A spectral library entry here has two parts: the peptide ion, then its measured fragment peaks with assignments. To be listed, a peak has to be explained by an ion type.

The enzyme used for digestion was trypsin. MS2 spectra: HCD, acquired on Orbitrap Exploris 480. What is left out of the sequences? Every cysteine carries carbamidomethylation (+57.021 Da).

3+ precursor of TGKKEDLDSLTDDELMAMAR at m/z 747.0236
175.12/878 [y1]
448.23/702 [y4]
579.27/999 [y5]
692.35/734 [y6]
821.39/602 [y7]
887.44/351 [b8]
936.42/623 [y8]
974.48/547 [b9]
1051.44/938 [y9]
1152.50/846 [y10]
Posterior probability: 99%

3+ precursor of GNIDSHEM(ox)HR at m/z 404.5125
110.07/245 [imm. H]
112.09/106 [imm. R-NH3]
155.05/109 [b2-NH3]
158.09/170 [y1-NH3]
172.07/141 [b2]
175.12/999 [y1]
230.11/60 [y3 2+]
312.18/190 [y2]
331.16/119 [y5-CH4SO 2+]
363.16/91 [y5 2+]
374.68/134 [y6-CH4SO 2+]
395.22/56 [y3-CH4SO]
406.68/150 [y6 2+]
432.19/132 [y7-CH4SO 2+]
464.19/168 [y7 2+]
524.26/178 [y4-CH4SO]
588.25/114 [y4]
Posterior probability: 99%

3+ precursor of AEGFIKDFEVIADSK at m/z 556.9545
120.08/763 [imm. F]
129.10/999 [y1-H2O]
130.09/135 [y1-NH3]
147.11/322 [y1]
157.13/160 [int IA-CO]
159.08/91 [int EG-CO]
173.09/820 [a2]
185.13/117 [int IA]
185.16/311 [int VI-CO]
187.07/112 [int EG]
201.09/371 [b2]
201.12/171 [int EV-CO]
213.16/294 [int VI]
229.12/71 [int EV]
234.14/548 [y2]
242.19/78 [int IK]
258.11/127 [b3]
349.17/143 [y3]
392.14/75 [int DFE]
420.21/362 [y4]
533.29/288 [y5]
576.30/144 [y10 2+]
632.36/151 [y6]
761.39/99 [b7]
908.45/117 [b8]
1023.48/194 [y9]
1151.58/116 [y10]
Posterior probability: 99%

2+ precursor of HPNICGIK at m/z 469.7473
110.07/999 [imm. H]
129.10/207 [y1-H2O]
130.09/77 [y1-NH3]
147.11/137 [y1]
235.12/45 [b2]
331.15/25 [b3-H2O]
460.74/39 [parent-H2O 2+]
477.24/29 [y4]
679.29/30 [b6]
704.38/31 [y6]
801.43/147 [y7]
Posterior probability: 99%

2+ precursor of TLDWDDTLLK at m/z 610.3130
129.10/174 [y1-H2O]
130.08/61 [y1-NH3]
147.11/123 [y1]
159.09/107 [imm. W]
187.14/999 [a2]
197.13/57 [b2-H2O]
215.14/187 [b2]
260.19/58 [y2]
330.16/69 [b3]
474.32/41 [y4]
704.38/70 [y6]
746.29/42 [b6]
890.46/115 [y7]
1005.48/281 [y8]
Posterior probability: 99%